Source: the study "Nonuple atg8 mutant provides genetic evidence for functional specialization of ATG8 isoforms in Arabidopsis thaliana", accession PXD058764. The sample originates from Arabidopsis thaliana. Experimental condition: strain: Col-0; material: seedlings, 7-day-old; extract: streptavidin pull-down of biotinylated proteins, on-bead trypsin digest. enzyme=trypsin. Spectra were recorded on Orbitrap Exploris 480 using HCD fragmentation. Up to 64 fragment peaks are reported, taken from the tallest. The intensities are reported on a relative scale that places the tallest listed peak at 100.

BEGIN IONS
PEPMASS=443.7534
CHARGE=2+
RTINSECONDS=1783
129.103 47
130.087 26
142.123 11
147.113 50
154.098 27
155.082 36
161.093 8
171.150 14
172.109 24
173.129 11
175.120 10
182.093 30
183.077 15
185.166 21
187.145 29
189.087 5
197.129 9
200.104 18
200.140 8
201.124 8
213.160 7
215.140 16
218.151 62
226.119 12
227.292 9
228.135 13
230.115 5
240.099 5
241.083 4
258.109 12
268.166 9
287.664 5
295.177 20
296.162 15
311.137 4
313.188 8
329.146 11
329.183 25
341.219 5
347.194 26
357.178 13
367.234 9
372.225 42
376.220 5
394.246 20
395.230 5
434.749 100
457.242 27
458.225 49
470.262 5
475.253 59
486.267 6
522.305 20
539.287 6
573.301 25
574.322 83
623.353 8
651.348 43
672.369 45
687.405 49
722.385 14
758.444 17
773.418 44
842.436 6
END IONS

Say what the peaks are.
y1 = 147.113, y2 = 218.151, y3 = 347.194, y4 = 475.253, y5 = 574.322, y5²⁺ = 287.664, y6 = 687.405, y7 = 758.444, b2 = 200.104, b3 = 313.188, y1-H2O = 129.103, y1-NH3 = 130.087, y2-H2O = 200.140, y2-NH3 = 201.124, y3-H2O = 329.183, y4-H2O = 457.242, y4-NH3 = 458.225, b2-H2O = 182.093, b2-NH3 = 183.077, b3-H2O = 295.177, b3-NH3 = 296.162, b4-H2O = 394.246, b4-NH3 = 395.230, b5-H2O = 522.305, b6-H2O = 651.348, b7-H2O = 722.385, a2 = 172.109, prec-H2O²⁺ = 434.749, int(LV-CO) = 185.166, int(LV) = 213.160, int(VQ) = 228.135, int(QE-CO) = 230.115, int(QE-H2O) = 240.099, int(QE) = 258.109, int(QEA-H2O) = 311.137, int(QEA) = 329.146, int(LVQ) = 341.219, int(VQE) = 357.178, int(LVQE) = 470.262

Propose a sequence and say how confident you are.
QALVQEAK
Estimated confidence: 0.99

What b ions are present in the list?
b2 and b3.

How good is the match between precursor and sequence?
Expected m/z 443.7533; deviation +0.3 ppm.